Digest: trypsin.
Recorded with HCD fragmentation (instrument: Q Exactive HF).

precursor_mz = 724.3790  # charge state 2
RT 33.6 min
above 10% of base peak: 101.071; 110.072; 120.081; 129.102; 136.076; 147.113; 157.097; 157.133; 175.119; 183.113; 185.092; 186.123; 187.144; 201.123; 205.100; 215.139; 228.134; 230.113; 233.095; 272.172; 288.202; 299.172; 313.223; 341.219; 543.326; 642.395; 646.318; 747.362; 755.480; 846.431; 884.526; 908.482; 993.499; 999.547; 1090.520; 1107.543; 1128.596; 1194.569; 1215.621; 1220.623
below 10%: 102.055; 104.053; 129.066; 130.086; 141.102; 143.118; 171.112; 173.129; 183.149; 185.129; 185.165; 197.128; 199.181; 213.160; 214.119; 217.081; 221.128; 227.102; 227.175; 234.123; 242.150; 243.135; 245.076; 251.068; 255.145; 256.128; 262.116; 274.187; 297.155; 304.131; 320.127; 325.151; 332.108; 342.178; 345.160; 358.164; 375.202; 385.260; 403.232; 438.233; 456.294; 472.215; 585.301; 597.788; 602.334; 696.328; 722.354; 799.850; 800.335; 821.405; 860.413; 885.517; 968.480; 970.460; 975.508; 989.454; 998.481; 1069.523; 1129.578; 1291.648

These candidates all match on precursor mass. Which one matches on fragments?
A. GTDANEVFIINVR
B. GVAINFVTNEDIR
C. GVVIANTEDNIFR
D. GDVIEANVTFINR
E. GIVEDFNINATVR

Choice B (GVAINFVTNEDIR). Matched b and y ions: 2 for A, 13 for B, 3 for C, 1 for D and 3 for E.

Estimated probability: 99%
Assignments: y1 175.119, y2 288.202, y3 403.232, y5 646.318, y6 747.362, y7 846.431, y8 993.499, y9 1107.543, y10 1220.623, b2 157.097, b3 228.134, b4 341.219, b6 602.334, y9-NH3 1090.520, b5-NH3 438.233, b6-NH3 585.301, a2 129.102, a4 313.223, int VA-CO 143.118, int AI-CO 157.133, int VA 171.112, int VT-CO 173.129, int VT-H2O 183.113, int AI 185.129, int VT 201.123, int ED-CO 217.081, int NF-CO 234.123, int ED 245.076, int NF 262.116, int AIN 299.172, int INF 375.202, imm E 102.055, imm F 120.081